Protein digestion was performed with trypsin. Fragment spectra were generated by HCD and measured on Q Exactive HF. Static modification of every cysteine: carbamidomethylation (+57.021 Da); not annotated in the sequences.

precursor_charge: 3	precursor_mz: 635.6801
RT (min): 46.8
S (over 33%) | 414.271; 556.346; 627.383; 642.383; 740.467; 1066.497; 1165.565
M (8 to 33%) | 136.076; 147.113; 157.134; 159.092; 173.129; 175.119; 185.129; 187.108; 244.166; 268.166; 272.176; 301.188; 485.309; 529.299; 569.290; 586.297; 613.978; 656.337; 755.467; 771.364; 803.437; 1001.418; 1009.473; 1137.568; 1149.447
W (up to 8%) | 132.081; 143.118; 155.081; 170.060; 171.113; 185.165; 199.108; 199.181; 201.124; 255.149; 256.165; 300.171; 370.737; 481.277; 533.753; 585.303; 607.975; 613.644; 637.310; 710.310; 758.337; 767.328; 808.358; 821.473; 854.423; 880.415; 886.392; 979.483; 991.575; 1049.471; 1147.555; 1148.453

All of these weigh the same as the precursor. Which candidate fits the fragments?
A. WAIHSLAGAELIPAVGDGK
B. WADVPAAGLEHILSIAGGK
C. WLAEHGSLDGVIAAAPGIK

Answer C: WLAEHGSLDGVIAAAPGIK. How many b and y ions match? 1 for A, 2 for B and 14 for C.

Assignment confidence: confident
Peak annotations: y1 +K at 147.113, y4 +PGI at 414.271, y5 +A at 485.309, y6 +A at 556.346, y7 +A at 627.383, y8 +I at 740.467, y8^2+ at 370.737, y17^2+ at 803.437, b2 +WL at 300.171, b5 +AEH at 637.310, b9 at 1009.473, b10 +G at 1066.497, b10^2+ at 533.753, b11 +V at 1165.565, b11-18 at 1147.555, a2 at 272.176, a11 at 1137.568, internal-GI-28 at 143.118, internal-PG at 155.081, internal-LA-28 at 157.134, internal-GI at 171.113, internal-SL-28 at 173.129, internal-LA at 185.129, internal-SL at 201.124, internal-IAA at 256.165, internal-PGI at 268.166, immonium W at 159.092
Probably mixed in: DVRDVADDDM[Oxidation]ILDIGPK, 3+, precursor 634.98. Ions: y2 at 244.166, y3 at 301.188, y5 at 529.299, b5 at 585.303, y6 at 642.383, b6 at 656.337, y7 at 755.467, b7 at 771.364, b8 at 886.392, b9 at 1001.418, b10 at 1148.453